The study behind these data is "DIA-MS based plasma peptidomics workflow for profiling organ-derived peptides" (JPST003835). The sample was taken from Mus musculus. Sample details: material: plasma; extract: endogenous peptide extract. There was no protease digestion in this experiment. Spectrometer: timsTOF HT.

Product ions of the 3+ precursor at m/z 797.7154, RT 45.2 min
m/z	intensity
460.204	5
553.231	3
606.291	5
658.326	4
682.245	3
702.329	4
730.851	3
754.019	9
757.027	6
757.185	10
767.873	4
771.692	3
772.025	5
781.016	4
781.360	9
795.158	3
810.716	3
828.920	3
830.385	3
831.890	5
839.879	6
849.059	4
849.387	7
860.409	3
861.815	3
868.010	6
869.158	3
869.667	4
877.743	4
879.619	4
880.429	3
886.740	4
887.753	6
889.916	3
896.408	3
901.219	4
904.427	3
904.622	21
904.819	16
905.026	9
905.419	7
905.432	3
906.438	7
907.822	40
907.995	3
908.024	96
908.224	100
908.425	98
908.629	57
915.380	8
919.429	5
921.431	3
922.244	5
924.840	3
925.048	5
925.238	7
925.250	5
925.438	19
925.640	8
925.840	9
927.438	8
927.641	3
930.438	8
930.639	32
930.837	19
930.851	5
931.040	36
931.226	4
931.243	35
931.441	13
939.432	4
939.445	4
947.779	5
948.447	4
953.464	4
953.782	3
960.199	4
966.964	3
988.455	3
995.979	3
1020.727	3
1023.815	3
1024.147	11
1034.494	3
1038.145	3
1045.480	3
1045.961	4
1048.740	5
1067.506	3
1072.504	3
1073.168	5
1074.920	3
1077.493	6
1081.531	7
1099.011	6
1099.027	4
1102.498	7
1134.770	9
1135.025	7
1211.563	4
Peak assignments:
y15++: 730.851
b6: 702.329
b7 +Q: 830.385
b8 +T: 931.441
b9 +G: 988.455
b15++: 781.360
Plausible peptides:
1. AEECRLQTGRGCVASPVEGGRSE, uncertain
Precursor neutral mass: 2390.124 Da